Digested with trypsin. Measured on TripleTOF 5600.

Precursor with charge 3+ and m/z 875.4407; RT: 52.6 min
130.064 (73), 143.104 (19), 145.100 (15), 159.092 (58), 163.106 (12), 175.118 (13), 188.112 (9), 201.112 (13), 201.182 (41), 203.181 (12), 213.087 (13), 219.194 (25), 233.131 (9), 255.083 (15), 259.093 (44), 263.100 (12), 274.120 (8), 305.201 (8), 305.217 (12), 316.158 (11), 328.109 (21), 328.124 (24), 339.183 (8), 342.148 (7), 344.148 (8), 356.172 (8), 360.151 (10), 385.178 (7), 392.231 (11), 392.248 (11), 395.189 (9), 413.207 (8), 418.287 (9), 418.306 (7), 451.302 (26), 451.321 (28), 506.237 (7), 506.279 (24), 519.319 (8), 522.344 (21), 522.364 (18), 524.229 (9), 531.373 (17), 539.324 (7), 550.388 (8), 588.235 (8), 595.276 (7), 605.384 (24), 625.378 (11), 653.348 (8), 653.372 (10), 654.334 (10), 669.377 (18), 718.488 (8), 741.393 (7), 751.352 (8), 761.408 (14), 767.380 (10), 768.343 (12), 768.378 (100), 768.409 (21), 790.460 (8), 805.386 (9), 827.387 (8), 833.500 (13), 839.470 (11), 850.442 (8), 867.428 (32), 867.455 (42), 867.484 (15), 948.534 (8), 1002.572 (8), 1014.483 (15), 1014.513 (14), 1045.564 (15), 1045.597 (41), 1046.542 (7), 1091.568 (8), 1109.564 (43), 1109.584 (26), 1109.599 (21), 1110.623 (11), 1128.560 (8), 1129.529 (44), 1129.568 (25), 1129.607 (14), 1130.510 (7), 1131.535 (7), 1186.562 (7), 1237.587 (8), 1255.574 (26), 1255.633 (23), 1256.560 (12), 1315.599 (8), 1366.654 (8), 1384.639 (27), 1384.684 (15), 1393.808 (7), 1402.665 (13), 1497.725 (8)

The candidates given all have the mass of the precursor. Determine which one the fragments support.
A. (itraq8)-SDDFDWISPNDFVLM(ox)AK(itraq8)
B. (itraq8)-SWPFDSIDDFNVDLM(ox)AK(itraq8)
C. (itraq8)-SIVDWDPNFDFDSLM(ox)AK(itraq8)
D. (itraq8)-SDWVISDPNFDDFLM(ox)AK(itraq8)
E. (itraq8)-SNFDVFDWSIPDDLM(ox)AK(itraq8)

E - (itraq8)-SNFDVFDWSIPDDLM(ox)AK(itraq8). Counting the matched b and y ions gives 4 for A, 5 for B, 4 for C, 4 for D and 12 for E.

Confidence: 99%
Ions assigned:
159.092 → W immonium
392.248 → b1
451.321 → y1
506.279 → b2
522.364 → y2
588.235 → PDDLM(ox) internal
653.348 → b3
669.377 → y3
751.352 → b4-17
768.378 → b4
833.500 → y5-64
867.455 → b5
948.534 → y6-64
1014.513 → b6
1091.568 → y7-18
1109.584 → y7
1129.529 → b7
1384.639 → b9-18
1402.665 → b9
1497.725 → b10-18